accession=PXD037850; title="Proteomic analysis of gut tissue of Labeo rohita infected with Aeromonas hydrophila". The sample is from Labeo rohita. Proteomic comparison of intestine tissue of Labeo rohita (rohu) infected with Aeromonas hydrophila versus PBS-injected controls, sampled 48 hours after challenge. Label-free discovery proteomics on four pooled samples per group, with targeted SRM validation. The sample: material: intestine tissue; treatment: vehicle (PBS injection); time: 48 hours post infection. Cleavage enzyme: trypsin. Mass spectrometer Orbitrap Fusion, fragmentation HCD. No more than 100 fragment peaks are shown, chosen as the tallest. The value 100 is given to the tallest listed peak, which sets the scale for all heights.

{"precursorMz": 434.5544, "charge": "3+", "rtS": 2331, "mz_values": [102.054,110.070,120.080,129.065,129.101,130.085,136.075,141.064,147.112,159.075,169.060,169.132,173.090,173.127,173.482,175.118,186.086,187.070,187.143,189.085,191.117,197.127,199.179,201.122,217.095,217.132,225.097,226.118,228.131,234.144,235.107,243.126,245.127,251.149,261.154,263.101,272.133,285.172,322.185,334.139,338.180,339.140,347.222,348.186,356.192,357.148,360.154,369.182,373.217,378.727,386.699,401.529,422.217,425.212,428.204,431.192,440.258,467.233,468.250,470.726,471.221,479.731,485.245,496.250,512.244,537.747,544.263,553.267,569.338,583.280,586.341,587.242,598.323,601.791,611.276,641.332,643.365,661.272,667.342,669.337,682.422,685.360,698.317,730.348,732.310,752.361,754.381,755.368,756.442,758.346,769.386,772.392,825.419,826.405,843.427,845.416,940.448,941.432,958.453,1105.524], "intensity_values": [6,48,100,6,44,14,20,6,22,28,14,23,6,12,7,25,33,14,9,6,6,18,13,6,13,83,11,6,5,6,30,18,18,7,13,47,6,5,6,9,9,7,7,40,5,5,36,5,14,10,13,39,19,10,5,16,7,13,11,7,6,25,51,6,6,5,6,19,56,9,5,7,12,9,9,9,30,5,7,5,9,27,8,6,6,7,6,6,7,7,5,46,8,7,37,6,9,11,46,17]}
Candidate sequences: {"VPFDASSLHSNK": 0.99}
Formula: C57H88N16O19; Precursor mass error: +0.2 ppm; Bond coverage: 11 of 11; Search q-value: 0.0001; Precursor neutral mass: 1300.641 Da; Order not shown by the fragments: none
Fragment matches: {"Imm-H": 110.070, "Imm-F": 120.080, "y1-H2O": 129.101, "y1-NH3": 130.085, "AS-H2O internal": 141.064, "y1": 147.112, "AS internal": 159.075, "a2": 169.132, "SL-CO internal": 173.127, "DA internal": 187.070, "b2": 197.127, "SL internal": 201.122, "PF-CO internal": 217.132, "HS internal": 225.097, "FD-CO internal": 235.107, "y4++": 243.126, "PF internal": 245.127, "LH internal": 251.149, "y2": 261.154, "FD internal": 263.101, "FDA internal": 334.139, "SLH internal": 338.180, "HSN internal": 339.140, "y3": 348.186, "PFD internal": 360.154, "y7++": 386.699, "y11+++": 401.529, "y8++": 422.217, "SSLH internal": 425.212, "PFDA internal": 431.192, "y4-H2O": 467.233, "y9-H2O++": 470.726, "y9-NH3++": 471.221, "y9++": 479.731, "y4": 485.245, "b5-H2O": 512.244, "y10-H2O++": 544.263, "y10++": 553.267, "y5": 598.323, "y11++": 601.791, "y6-H2O": 667.342, "y6": 685.360, "y7-H2O": 754.381, "y7-NH3": 755.368, "y7": 772.392, "y8-H2O": 825.419, "y8-NH3": 826.405, "y8": 843.427, "y9-H2O": 940.448, "y9-NH3": 941.432, "y9": 958.453, "y10": 1105.524}